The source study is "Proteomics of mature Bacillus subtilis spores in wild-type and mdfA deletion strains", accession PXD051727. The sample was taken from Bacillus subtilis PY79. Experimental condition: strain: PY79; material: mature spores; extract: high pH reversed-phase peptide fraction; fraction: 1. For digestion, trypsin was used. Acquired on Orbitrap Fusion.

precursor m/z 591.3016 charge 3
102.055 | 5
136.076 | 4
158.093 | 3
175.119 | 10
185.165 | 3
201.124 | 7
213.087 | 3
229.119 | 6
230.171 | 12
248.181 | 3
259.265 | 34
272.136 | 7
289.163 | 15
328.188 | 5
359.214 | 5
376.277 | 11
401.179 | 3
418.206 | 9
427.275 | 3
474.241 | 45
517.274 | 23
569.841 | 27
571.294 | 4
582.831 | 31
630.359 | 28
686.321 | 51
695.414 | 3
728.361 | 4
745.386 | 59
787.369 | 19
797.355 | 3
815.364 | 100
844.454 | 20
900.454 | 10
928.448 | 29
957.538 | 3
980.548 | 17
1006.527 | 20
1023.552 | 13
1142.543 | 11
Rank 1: [+229.1629]-EDPDELVDIVENR
How sure: 99%
Modifications: a TMT 6/10/11-plex tag on the N-terminus
Molecular formula: C72[13C]4H123N18[15N]O29
Intensity explained: 75%
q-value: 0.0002
Organism: Bacillus subtilis
Order not fixed by the main ion series: none
Peaks accounted for: imm E at 102.055, y1-NH3 at 158.093, y1 at 175.119, int. DI-CO at 201.124, int. DP at 213.087, int. DI at 229.119, cleaved tag at 230.171, y2-NH3 at 272.136, y2 at 289.163, int. LVD at 328.188, b1 at 359.214, y3-NH3 at 401.179, y3 at 418.206, b2 at 474.241, y4 at 517.274, b3 at 571.294, y5 at 630.359, b4 at 686.321, y6-NH3 at 728.361, y6 at 745.386, a5 at 787.369, b5-H2O at 797.355, b5 at 815.364, y7 at 844.454, a6 at 900.454, b6 at 928.448, y8 at 957.538, b8 at 1142.543